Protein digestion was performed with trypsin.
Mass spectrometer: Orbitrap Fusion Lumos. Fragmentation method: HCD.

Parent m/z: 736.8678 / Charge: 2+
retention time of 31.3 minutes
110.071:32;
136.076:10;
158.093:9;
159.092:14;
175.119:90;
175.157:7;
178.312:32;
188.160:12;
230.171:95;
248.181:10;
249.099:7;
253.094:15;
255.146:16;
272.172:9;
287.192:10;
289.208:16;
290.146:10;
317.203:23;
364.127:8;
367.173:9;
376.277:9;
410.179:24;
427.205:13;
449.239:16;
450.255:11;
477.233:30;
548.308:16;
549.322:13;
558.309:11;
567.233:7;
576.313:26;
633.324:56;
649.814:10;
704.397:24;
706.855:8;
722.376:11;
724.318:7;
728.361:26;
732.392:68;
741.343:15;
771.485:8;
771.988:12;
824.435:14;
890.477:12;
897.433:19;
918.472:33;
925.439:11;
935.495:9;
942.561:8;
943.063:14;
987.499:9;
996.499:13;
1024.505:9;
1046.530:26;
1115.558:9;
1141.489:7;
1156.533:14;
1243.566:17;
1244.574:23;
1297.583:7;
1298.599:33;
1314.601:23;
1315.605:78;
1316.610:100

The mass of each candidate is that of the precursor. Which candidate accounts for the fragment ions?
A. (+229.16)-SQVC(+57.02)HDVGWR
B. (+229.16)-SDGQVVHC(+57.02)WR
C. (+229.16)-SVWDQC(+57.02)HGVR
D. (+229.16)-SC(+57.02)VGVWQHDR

(D)
For the b and y ions, the match counts are 5 for A, 5 for B, 5 for C and 14 for D.

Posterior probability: 0.99
Assignments: {"110.071": "immonium H", "158.093": "y1-NH3", "159.092": "immonium W", "175.119": "y1", "230.171": "whole tag", "253.094": "HD internal", "289.208": "a1", "290.146": "y2", "317.203": "b1", "410.179": "y3-NH3", "427.205": "y3", "449.239": "a2", "477.233": "b2", "548.308": "a3", "567.233": "WQHD internal", "633.324": "b4", "649.814": "b9²⁺", "704.397": "a5", "724.318": "y5-NH3", "728.361": "precursor-NH3²⁺", "732.392": "b5", "741.343": "y5", "890.477": "a6", "897.433": "y7", "918.472": "b6", "996.499": "y8", "1046.530": "b7", "1156.533": "y9"}